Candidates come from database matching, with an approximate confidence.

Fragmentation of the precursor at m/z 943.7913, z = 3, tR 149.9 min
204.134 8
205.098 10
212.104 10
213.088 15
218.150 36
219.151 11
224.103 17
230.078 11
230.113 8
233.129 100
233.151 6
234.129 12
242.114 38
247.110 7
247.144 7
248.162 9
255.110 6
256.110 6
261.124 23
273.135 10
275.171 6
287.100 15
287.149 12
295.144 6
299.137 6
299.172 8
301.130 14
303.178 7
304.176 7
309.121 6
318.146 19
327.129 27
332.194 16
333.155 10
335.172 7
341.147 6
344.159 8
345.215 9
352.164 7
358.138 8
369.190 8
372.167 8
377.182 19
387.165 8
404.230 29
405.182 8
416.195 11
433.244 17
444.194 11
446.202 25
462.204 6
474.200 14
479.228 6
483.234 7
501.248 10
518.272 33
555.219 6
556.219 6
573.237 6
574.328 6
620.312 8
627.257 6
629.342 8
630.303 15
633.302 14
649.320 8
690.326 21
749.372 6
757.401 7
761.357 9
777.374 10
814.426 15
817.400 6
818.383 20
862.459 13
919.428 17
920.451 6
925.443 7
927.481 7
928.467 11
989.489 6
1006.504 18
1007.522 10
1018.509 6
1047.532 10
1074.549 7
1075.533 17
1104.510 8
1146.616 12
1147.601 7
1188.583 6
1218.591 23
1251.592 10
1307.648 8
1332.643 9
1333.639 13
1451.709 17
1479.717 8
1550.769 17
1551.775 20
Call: SGPYGQIFRPDNFVFGQTGAGN[Deamidated]NWAK
Assignment confidence: 95%
Modified residues: deamidation on N22
Intensity explained: 49%
Bonds covered: 17 of 25
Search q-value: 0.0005
Protein: Tubulin beta-1/beta-2 chain (TUBB1, P04690)
Location: 78-103
Taxon: Chlamydomonas reinhardtii
Precursor neutral mass: 2828.352 Da
Residues whose order the peaks leave open: S1-P3, Q6-R9, P10-D11, G16-Q17, A25-K26
Ion assignments: 212.104 is TGA-H2O internal, 218.150 is y2, 219.151 is y2+i, 224.103 is b3-H2O, 230.113 is TGA internal, 242.114 is b3, 287.100 is GN[Deamidated]N internal, 299.172 is GQI internal, 318.146 is GPY internal, 327.129 is PDN internal, 333.155 is FGQ internal, 344.159 is GQTG internal, 358.138 is AGN[Deamidated]N internal, 369.190 is RPD internal, 372.167 is NWA internal, 377.182 is a4, 387.165 is b4-H2O, 404.230 is y3, 405.182 is b4, 444.194 is b5-H2O, 446.202 is PYGQ internal, 462.204 is b5, 474.200 is PDNF internal, 483.234 is RPDN internal, 501.248 is y4-NH3, 518.272 is y4, 573.237 is b6-NH3, 633.302 is y5, 690.326 is y6, 749.372 is y14²⁺, 761.357 is y7, 818.383 is y8, 919.428 is y9, 989.489 is b9-NH3, 1006.504 is b9, 1104.510 is y11, 1218.591 is b11, 1251.592 is y12, 1332.643 is b12, 1333.639 is y13-NH3, 1451.709 is a13, 1479.717 is b13

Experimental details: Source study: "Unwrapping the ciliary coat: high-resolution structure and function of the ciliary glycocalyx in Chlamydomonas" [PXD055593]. Sample species: Chlamydomonas reinhardtii. Sample details: strain: M32; genotype: wild type; material: isolated cilia. Digestion was done with trypsin. MS/MS on Q Exactive HF, fragmentation by HCD.